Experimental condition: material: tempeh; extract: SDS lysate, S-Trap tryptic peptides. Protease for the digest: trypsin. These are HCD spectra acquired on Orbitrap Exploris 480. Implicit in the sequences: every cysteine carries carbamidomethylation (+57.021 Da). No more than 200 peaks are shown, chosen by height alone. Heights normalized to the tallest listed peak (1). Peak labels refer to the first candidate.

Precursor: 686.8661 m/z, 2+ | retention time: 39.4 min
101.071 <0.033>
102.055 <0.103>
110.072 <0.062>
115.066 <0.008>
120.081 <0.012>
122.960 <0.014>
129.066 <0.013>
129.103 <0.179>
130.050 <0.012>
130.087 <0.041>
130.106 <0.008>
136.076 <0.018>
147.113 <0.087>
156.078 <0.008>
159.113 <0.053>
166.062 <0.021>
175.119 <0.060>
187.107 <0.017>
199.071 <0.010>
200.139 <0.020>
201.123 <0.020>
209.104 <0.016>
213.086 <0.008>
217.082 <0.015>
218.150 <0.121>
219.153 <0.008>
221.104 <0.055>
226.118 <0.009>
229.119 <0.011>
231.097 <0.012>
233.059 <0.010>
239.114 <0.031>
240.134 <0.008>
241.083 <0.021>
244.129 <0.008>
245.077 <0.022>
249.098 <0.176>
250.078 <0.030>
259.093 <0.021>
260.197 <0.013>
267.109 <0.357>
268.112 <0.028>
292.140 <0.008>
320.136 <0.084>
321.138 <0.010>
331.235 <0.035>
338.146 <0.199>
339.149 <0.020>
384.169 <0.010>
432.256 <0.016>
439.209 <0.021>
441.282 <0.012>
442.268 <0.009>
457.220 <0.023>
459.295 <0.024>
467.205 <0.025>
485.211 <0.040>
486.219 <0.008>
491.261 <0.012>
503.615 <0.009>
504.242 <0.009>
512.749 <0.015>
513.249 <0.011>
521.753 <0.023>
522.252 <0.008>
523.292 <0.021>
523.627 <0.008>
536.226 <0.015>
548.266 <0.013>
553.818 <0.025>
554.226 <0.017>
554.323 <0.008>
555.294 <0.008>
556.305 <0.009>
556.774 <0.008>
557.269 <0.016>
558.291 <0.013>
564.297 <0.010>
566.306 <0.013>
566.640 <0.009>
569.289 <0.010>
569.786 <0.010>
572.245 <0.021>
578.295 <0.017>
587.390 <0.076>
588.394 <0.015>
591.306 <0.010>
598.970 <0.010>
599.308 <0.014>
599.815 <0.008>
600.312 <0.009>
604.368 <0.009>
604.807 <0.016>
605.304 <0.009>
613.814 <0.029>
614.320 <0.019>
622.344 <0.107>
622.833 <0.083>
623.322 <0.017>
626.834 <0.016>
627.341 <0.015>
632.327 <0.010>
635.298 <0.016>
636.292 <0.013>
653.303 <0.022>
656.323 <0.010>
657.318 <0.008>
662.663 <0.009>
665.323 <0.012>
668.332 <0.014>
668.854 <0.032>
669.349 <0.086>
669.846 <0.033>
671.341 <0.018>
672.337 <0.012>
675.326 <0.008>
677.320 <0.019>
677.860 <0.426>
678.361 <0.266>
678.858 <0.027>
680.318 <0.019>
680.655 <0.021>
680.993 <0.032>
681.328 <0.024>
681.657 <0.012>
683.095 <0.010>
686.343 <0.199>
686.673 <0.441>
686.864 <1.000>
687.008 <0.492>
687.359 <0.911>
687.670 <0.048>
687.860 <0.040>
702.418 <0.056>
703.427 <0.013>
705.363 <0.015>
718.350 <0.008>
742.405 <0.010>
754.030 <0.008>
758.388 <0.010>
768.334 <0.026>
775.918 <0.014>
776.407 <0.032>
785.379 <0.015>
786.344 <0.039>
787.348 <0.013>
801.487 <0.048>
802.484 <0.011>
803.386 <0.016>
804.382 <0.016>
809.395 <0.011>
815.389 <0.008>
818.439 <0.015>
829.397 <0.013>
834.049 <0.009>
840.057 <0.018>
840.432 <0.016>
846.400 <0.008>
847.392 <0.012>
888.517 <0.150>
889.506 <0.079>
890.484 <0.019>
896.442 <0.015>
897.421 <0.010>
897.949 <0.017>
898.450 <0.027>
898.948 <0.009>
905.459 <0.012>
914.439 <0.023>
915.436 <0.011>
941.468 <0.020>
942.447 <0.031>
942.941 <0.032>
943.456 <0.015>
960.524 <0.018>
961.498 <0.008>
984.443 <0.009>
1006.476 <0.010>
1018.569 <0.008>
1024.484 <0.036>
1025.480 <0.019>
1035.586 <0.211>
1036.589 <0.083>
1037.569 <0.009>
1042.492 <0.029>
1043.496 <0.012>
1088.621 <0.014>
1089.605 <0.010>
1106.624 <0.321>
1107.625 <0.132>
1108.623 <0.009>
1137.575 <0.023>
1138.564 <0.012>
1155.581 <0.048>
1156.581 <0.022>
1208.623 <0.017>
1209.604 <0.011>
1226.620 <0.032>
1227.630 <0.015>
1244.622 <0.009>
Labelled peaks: 101.071 (imm Q), 102.055 (a1), 110.072 (imm H), 120.081 (imm F), 129.103 (y1-H2O), 130.087 (y1-NH3), 130.106 (y1-H2O iso1), 147.113 (y1), 159.113 (int(SV-CO)), 187.107 (int(SV)), 200.139 (y2-H2O), 201.123 (y2-NH3), 209.104 (int(HA)), 218.150 (y2), 219.153 (y2 iso1), 239.114 (a2), 244.129 (int(DK)), 249.098 (b2-H2O), 267.109 (b2), 268.112 (b2 iso1), 320.136 (b3-H2O), 321.138 (b3-H2O iso1), 331.235 (y3), 338.146 (b3), 339.149 (b3 iso1), 441.282 (y4-H2O), 442.268 (y4-NH3), 457.220 (a4), 459.295 (y4), 467.205 (b4-H2O), 485.211 (b4), 486.219 (b4 iso1), 512.749 (b9-H2O++), 513.249 (b9-H2O++ iso1), 521.753 (b9++), 522.252 (b9++ iso1), 553.818 (y10++), 554.323 (y10++ iso1), 569.289 (b10-H2O++), 569.786 (b10-NH3++), 572.245 (b5), 578.295 (b10++), 587.390 (y5), 588.394 (y5 iso1), 604.807 (b11-H2O++), 605.304 (b11-H2O++ iso1), 613.814 (b11++), 614.320 (b11++ iso1), 622.344 (y11++), 653.303 (b6-H2O), 677.860 (p-H2O++), 678.361 (p-H2O++ iso1), 678.858 (p-H2O++ iso2), 686.864 (p++), 687.359 (p++ iso1), 687.860 (p++ iso2), 702.418 (y6), 703.427 (y6 iso1), 768.334 (b7-H2O), 786.344 (b7), 787.348 (b7 iso1), 801.487 (y7), 802.484 (y7 iso1), 888.517 (y8), 897.421 (b8-NH3), 914.439 (b8), 915.436 (b8 iso1), 1024.484 (b9-H2O), 1025.480 (b9-H2O iso1), 1035.586 (y9), 1036.589 (y9 iso1), 1042.492 (b9), 1043.496 (b9 iso1), 1088.621 (y10-H2O), 1089.605 (y10-NH3), 1106.624 (y10), 1107.625 (y10 iso1), 1108.623 (y10 iso2), 1137.575 (b10-H2O), 1138.564 (b10-NH3), 1155.581 (b10), 1156.581 (b10 iso1), 1226.620 (b11), 1227.630 (b11 iso1)
Candidate: EHAFSVDKQIAK
Estimated probability: 0.99
Mods: none
Elemental formula: C61H97N17O19
Theoretical neutral mass: 1371.7147 Da
Precursor error: +2.2 ppm
Explained intensity: 68%
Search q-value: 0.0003
Neutral mass: 1371.718 Da
Cleavage: one end was not made by the enzyme